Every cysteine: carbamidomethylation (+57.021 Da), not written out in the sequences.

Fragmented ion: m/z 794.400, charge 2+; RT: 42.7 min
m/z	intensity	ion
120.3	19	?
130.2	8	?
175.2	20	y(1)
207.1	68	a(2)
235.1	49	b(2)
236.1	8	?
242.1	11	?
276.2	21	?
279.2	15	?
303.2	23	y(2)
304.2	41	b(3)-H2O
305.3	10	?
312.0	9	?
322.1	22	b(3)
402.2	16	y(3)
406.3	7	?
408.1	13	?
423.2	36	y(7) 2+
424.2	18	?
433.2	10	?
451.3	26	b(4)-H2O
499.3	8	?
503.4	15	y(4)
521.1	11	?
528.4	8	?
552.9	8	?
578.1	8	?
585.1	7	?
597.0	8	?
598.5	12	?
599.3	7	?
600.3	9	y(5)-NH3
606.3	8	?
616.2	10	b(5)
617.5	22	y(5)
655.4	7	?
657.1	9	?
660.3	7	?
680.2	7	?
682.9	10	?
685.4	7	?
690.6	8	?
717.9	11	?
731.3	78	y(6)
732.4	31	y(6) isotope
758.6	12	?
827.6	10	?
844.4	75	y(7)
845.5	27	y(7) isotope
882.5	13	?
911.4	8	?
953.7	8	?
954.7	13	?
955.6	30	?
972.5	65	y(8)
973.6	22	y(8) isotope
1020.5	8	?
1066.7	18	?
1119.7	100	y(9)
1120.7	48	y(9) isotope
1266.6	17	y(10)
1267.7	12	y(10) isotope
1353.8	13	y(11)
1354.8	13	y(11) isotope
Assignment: SFSFFQLNNTVQR
Confidence in the match: confident, 99%
Molecular formula: C72H106N20O21; Intensity explained: 67%; Observed mass: 1586.785 Da; Residues whose order the peaks leave open: S1-F2

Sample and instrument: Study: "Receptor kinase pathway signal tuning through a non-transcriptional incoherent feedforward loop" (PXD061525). organism=Arabidopsis thaliana. Digest: trypsin. Instrument = Orbitrap Fusion. Fragment m/z values are accurate only to about 0.5.